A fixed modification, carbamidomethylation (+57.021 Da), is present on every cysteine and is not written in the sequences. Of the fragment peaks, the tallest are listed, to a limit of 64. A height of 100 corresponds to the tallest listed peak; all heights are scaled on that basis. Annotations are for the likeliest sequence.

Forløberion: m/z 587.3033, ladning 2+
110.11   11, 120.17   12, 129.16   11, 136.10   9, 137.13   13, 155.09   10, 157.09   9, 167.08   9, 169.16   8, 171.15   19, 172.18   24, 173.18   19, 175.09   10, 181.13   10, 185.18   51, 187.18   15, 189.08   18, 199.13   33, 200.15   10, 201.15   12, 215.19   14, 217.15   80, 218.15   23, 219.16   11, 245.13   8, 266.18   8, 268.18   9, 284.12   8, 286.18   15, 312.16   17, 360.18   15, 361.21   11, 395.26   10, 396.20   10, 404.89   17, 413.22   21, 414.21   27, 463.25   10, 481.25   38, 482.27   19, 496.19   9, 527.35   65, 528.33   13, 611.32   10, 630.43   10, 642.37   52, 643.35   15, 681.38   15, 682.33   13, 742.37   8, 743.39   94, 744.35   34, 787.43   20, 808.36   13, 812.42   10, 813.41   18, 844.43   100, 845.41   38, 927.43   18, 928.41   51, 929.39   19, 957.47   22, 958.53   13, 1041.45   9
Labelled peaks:
185.18	y1 +R[+10.0083]
286.18	y2 +T
414.21	y3 +Q
527.35	y4 +L
642.37	y5 +D
743.39	y6 +T
844.43	y7 +T
957.47	y8 +L
217.15	b2 +ES
167.08	y1-18
268.18	y2-18
396.20	y3-18
199.13	b2-18
312.16	b3-18
413.22	b4-18
742.37	b7-18
189.08	a2
528.33	y4 M+1
643.35	y5 M+1
744.35	y6 M+1
845.41	y7 M+1
958.53	y8 M+1
Best candidate: ESLTTDLQTR[+10.0083]
Reliability: high
Modified residues: a heavy SILAC label on R10
Precursor mass error: +0.7 ppm
Taxon: Homo sapiens
Residues whose order the peaks leave open: E1-S2

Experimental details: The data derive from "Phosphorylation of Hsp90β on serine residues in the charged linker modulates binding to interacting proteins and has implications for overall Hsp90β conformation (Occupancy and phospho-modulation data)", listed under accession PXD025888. The material is from Homo sapiens. Measured on Orbitrap Fusion. MS2 resolution: low (0.5 m/z tolerance).